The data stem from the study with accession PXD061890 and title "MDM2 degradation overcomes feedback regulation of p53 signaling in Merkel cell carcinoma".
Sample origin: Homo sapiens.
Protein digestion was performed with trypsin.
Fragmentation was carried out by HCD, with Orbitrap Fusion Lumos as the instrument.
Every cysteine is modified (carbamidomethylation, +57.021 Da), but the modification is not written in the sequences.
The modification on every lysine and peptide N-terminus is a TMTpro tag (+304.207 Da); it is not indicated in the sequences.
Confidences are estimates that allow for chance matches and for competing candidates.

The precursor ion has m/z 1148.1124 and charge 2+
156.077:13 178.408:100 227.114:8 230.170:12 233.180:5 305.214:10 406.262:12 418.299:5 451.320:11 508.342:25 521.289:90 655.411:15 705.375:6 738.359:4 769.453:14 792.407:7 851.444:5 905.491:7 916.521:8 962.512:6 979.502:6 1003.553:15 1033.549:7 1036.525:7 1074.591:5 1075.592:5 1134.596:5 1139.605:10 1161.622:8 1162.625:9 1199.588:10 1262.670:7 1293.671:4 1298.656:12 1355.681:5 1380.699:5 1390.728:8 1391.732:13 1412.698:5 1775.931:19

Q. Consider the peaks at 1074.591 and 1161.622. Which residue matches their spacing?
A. Gap 87.031: serine (S), residue mass 87.032.

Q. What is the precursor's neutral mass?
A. Take the m/z, subtract 1.00728, multiply what remains by 2, and you get 2294.210 Da.

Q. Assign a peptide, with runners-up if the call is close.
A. TDPSSLGATSASFNFGK 99%

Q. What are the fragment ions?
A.
| m/z | ion |
|---|---|
| 305.214 | cleaved tag |
| 406.262 | b1 |
| 451.320 | y1 |
| 508.342 | y2 |
| 521.289 | b2 |
| 655.411 | y3 |
| 705.375 | b4 |
| 769.453 | y4 |
| 792.407 | b5 |
| 905.491 | b6 |
| 916.521 | y5 |
| 962.512 | b7 |
| 1003.553 | y6 |
| 1033.549 | b8 |
| 1074.591 | y7 |
| 1075.592 | y7 isotope |
| 1134.596 | b9 |
| 1139.605 | precursor-NH3++ |
| 1161.622 | y8 |
| 1162.625 | y8 isotope |
| 1262.670 | y9 |
| 1390.728 | y11 |
| 1391.732 | y11 isotope |

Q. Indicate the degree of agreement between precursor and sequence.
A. Theoretical m/z 1148.1093; mass error +2.7 ppm.

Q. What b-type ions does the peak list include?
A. b1, b2, b4, b5, b6, b7, b8 and b9.

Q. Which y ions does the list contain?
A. y1, y2, y3, y4, y5, y6, y7, y8, y9 and y11.

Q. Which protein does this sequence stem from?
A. Nuclear pore complex protein Nup50 (NUP50, Q9UKX7), residues 259 to 275.